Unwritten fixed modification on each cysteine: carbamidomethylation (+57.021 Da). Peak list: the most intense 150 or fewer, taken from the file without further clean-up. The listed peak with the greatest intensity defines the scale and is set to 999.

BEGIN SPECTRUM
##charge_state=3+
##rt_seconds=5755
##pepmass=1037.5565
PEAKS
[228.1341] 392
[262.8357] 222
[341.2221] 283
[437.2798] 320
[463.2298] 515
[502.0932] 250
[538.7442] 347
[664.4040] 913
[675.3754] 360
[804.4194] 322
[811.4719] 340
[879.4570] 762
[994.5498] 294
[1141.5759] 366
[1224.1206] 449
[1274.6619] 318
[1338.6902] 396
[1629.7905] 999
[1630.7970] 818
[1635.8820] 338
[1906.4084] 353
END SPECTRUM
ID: (-17.03)-QVLINLFADGVSIKPEEIDEIEIVGGSSR
Probability: 90%
Precursor error: +9.4 ppm | Matched intensity: 73% | Bond coverage: 9 of 28 | Neutral mass: 3109.648 Da | Order not shown by the fragments: Q1-I4, N5-L6, A8-I13, P15-E17, I18-I21, I23-V24, G25-R29
Fragment annotation: y15 1629.79, b6 664.40, y15 13C 1630.80, y16^2 879.46, y5 463.23, y23^2 1224.12, internal IN 228.13, y22-H2O^2 1141.58, y7 675.38, b7 811.47, y8 804.42, b4 437.28, y12 1274.66

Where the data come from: The digest was prepared with trypsin. Ion dissociation was performed by HCD.